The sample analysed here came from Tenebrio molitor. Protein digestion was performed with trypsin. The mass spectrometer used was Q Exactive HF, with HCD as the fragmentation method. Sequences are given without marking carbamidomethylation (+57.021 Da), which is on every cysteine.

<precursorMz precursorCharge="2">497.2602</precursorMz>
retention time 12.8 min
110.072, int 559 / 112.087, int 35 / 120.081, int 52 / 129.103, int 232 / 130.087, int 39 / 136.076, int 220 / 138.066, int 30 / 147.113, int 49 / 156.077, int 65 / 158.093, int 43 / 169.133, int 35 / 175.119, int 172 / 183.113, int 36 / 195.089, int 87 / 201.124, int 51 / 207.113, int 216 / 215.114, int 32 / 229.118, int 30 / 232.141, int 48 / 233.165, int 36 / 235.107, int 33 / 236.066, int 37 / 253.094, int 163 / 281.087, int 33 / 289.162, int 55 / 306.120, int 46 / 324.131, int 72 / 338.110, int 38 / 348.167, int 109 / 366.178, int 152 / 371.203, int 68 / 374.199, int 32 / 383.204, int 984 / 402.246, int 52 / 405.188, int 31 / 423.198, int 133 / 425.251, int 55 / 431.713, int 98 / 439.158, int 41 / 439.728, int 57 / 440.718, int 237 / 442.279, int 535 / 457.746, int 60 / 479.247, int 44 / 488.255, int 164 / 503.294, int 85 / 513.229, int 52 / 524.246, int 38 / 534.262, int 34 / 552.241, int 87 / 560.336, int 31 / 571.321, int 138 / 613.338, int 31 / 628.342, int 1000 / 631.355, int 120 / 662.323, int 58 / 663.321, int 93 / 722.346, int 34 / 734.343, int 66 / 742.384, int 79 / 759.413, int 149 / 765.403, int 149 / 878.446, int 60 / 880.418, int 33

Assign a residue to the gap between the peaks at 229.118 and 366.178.
The spacing comes out at 137.060. That corresponds to histidine (H), residue mass 137.059.

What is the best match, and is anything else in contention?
{"LDHGEPLGR": "99%"}

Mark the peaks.
* 110.072 = imm(H)
* 112.087 = imm(R-NH3)
* 158.093 = y(1)-NH3
* 175.119 = y(1)
* 195.089 = int(HG)
* 201.124 = a(2)
* 215.114 = y(2)-NH3
* 229.118 = b(2)
* 232.141 = y(2)
* 253.094 = int(DH)
* 306.120 = int(HGE-H2O)
* 324.131 = int(HGE)
* 348.167 = b(3)-H2O
* 366.178 = b(3)
* 374.199 = y(7)-H2O^2
* 383.204 = y(7)^2
* 405.188 = b(4)-H2O
* 423.198 = b(4)
* 425.251 = y(4)-NH3
* 431.713 = y(8)-H2O^2
* 439.158 = int(DHGE)
* 440.718 = y(8)^2
* 442.279 = y(4)
* 488.255 = parent-H2O^2
* 524.246 = a(5)
* 552.241 = b(5)
* 571.321 = y(5)
* 628.342 = y(6)
* 765.403 = y(7)

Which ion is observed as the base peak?
m/z 628.342 = y(6); the last 6 residues (GEPLGR), charge 1+.

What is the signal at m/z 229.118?
Assignment for m/z 229.118: b(2), i.e. the first 2 residues (LD), charge 1+.

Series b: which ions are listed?
b2, b3, b4 and b5.

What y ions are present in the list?
y1, y2, y4, y5, y6, y7 and y8.